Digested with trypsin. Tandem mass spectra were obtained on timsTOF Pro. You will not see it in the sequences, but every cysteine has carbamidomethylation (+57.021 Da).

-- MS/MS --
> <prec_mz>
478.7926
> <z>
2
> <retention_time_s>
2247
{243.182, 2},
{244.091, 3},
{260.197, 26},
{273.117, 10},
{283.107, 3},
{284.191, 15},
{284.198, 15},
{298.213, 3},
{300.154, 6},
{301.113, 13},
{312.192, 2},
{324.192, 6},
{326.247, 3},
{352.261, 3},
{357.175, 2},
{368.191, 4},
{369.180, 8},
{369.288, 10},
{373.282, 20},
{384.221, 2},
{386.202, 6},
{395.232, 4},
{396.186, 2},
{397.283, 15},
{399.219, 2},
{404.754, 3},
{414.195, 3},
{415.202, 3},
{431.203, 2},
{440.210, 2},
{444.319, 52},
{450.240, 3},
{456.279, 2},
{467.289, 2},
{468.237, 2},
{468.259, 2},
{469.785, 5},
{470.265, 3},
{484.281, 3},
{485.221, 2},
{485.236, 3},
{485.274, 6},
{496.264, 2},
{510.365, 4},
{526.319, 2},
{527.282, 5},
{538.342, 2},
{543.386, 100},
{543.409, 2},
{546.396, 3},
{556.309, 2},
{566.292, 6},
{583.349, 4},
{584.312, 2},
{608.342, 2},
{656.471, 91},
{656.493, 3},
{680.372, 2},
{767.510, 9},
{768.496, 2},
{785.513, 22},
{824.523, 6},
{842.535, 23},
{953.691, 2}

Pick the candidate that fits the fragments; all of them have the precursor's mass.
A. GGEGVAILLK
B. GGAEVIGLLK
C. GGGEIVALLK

Candidate C, GGGEIVALLK.

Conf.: 99%
Matched peaks:
244.091 → GGE internal
260.197 → y2
283.107 → b4-H2O
284.198 → IVA internal
298.213 → ALL internal
300.154 → GEI internal
301.113 → b4
357.175 → GGEI internal
373.282 → y3
386.202 → a5
396.186 → b5-H2O
397.283 → IVAL internal
414.195 → b5
444.319 → y4
469.785 → prec-H2O^2
543.386 → y5
566.292 → b7-H2O
656.471 → y6
767.510 → y7-H2O
785.513 → y7
824.523 → y8-H2O
842.535 → y8